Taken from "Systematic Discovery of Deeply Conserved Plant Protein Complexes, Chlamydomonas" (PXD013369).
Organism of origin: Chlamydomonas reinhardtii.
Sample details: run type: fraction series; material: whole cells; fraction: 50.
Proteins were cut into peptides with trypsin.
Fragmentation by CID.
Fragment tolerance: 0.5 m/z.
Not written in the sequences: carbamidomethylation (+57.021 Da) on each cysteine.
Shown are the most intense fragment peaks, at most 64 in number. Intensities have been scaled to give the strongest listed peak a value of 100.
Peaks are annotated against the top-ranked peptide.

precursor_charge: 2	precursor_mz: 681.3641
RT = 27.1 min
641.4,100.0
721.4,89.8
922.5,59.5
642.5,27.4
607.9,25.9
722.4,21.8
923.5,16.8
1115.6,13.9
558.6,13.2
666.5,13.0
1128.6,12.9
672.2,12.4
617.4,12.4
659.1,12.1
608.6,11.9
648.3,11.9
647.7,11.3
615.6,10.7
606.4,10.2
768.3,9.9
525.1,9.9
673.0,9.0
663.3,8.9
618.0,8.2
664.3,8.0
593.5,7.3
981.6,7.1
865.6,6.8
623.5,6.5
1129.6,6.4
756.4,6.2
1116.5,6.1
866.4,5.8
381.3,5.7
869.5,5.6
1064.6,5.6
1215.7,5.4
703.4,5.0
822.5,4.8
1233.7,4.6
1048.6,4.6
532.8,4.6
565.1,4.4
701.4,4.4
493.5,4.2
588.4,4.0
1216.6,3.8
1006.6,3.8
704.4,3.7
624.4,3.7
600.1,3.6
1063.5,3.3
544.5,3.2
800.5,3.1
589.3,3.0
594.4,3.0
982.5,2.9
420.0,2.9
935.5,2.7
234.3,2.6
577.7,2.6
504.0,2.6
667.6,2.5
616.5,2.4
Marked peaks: 234.3 y2 +SK; 381.3 y3 +F; 641.4 y5 +PY; 756.4 y6 +D; 869.5 y7 +I; 1006.6 y8 +H; 504.0 y8++; 1063.5 y9 +G; 1233.7 y11 +GL; 617.4 y11++; 493.5 b5; 606.4 b6 +I; 721.4 b7 +D; 981.6 b9 +PY; 1128.6 b10 +F; 623.5 y5-H2O; 588.4 b6-H2O; 703.4 b7-H2O; 800.5 b8-H2O; 608.6 b11++ or y11-H2O++; 672.2 prec-H2O++; 642.5 y5 isotope; 722.4 b7 isotope; 982.5 b9 isotope; 1129.6 b10 isotope
Shortlist:
#1 KGLGHIDPYFSK (high, 99%)
Modifications: none | Formula: C64H96N16O17 | Cleavages seen: 8 of 11 | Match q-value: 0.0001 | Taxon: Chlamydomonas reinhardtii | Measured neutral mass: 1360.714 Da | Order not fixed by the main ion series: G2-L3, P8-Y9, S11-K12